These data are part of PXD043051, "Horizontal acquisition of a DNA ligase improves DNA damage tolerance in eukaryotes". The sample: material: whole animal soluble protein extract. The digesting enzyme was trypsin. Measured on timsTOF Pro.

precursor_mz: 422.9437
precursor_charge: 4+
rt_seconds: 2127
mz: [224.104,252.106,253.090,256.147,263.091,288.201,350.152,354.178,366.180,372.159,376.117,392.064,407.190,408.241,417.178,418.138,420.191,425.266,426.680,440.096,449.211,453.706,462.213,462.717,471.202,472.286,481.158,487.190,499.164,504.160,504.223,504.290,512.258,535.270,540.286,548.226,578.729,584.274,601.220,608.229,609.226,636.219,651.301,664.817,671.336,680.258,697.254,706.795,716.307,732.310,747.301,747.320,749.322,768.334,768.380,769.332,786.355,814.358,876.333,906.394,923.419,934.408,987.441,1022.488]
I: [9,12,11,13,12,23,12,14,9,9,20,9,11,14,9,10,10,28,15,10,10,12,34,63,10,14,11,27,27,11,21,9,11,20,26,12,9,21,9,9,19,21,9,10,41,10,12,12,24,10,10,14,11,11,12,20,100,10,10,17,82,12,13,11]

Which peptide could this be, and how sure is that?
  KMEDYVHDMDHIR (99%)

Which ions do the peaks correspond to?
* 786.355 = y6
* 923.419 = y7
* 671.336 = y5
* 462.213 = y7(2+)
* 425.266 = y3
* 499.164 = internal HDMD
* 487.190 = b4-17
* 540.286 = y4
* 288.201 = y2
* 584.274 = y9-18(2+)
* 376.117 = internal MED
* 769.332 = y6-17
* 906.394 = y7-17
* 408.241 = y3-17
* 453.706 = y7-17(2+)
* 706.795 = y11-17(2+)
* 768.334 = y6-18
* 749.322 = b6-17
* 1022.488 = y8
* 372.159 = b3-17
* 366.180 = internal DHI

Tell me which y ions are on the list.
y2, y3, y4, y5, y6, y7 and y8.